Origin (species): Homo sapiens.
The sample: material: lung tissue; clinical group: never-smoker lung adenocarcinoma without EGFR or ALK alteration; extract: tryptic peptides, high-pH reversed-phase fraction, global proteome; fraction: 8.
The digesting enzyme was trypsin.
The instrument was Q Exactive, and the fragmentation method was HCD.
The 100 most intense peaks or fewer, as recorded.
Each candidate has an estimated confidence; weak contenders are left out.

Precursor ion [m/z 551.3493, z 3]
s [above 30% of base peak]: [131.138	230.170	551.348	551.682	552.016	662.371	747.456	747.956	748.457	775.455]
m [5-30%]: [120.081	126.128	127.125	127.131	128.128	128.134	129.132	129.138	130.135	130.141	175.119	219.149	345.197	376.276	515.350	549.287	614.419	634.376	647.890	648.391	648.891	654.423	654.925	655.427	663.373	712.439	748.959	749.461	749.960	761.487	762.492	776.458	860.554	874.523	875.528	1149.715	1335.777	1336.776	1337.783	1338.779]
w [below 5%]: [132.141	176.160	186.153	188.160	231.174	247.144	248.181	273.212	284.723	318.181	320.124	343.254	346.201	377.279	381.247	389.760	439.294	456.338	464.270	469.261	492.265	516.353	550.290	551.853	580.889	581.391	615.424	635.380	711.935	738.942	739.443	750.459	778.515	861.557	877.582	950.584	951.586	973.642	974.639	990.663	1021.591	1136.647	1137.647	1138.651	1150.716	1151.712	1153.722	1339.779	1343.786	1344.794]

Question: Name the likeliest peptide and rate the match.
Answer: (+229.16)-DFGLLVFVRK(+229.16) (firm)

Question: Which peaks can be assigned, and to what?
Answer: tag reporter (131.14); parent+++ 13C (551.68); parent+++ (551.35); intact tag (230.17); b4 (662.37); a5 (747.46); b5 (775.46); parent+++ 13C2 (552.02); a5 13C (748.46); tag reporter (129.13); tag reporter (129.14); tag reporter (128.13); immonium F (120.08); y1 (376.28); tag reporter (130.14); tag reporter (127.13); b3 (549.29); y9++ 13C (654.93); tag reporter (126.13); y4-NH3 (761.49); tag reporter (128.13); tag reporter (130.14); y9++ (654.42); a5 13C2 (749.46); b1 (345.20); y3-NH3 (614.42); y2-NH3 (515.35); b4 13C (663.37); b5 13C (776.46); b6 (874.52); a4 (634.38); b6 13C (875.53); y4-NH3 13C (762.49); tag reporter (127.13); y9++ 13C2 (655.43); y5-NH3 (860.55); internal-VF-CO (219.15); b3 13C (550.29); y3-NH3 13C (615.42); y5-NH3 13C (861.56); tag reporter 13C (132.14); b2 (492.27); y4 (778.52); y1 13C (377.28); b7 (1021.59); intact tag 13C (231.17); y8++ (580.89); y8++ 13C (581.39); y6 (990.66); y5 (877.58); internal-VF (247.14); internal-FGL (318.18); a2 (464.27); a4 13C (635.38); a5 13C3 (750.46); y4-NH3++ (381.25); y2-NH3 13C (516.35); y6-NH3 13C (974.64); y5++ (439.29); y6-NH3 (973.64); y4++ (389.76); b1 13C (346.20)

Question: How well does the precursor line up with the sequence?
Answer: The expected m/z is 551.3482, making the error +2.0 ppm.